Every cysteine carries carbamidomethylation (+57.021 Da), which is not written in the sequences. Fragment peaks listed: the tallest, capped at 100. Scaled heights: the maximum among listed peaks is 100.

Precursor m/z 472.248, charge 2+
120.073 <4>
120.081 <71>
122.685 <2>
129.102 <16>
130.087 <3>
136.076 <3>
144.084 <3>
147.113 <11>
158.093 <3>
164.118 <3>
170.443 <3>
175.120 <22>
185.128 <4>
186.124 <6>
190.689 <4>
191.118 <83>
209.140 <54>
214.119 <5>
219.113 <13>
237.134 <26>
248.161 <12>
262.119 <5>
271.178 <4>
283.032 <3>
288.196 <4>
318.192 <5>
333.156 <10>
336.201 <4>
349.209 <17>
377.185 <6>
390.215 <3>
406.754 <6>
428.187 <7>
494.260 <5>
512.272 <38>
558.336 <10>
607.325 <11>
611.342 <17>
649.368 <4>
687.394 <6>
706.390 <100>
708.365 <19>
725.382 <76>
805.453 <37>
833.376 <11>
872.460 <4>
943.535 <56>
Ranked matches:
#1 AFNVYTTK [very high]
Modified residues: none
Calculated mass: 942.4811 Da
Intensity explained: 51%
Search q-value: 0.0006
Protein match: Atlastin-like isoform X1 (LOC113501762, A0A7E5WDP5)
Location: 677-684
Cleavage: one end was not made by the enzyme
Fragment assignments: imm F = 120.081, y(1)-H2O = 129.102, y(1)-NH3 = 130.087, imm Y = 136.076, y(1) = 147.113, int NV-CO = 186.124, a(2) = 191.118, int NV = 214.119, b(2) = 219.113, y(2) = 248.161, int FN = 262.119, b(3) = 333.156, y(3) = 349.209, int NVY = 377.185, y(4)-H2O = 494.260, y(4) = 512.272, y(5) = 611.342, y(6)-NH3 = 708.365, y(6) = 725.382, y(7) = 872.460

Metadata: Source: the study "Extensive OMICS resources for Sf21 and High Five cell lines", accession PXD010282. Organisms in this study: Spodoptera frugiperda and Trichoplusia ni. Conditions of this sample: strain: High Five; material: cells; extract: tryptic peptides, high pH reversed-phase prefractionated; method: MaxQuant Andromeda peak list, HCD FTMS. Proteolysis: trypsin. Peaks come from MaxQuant's processed lists, in which most multiply charged fragments are given as 1+.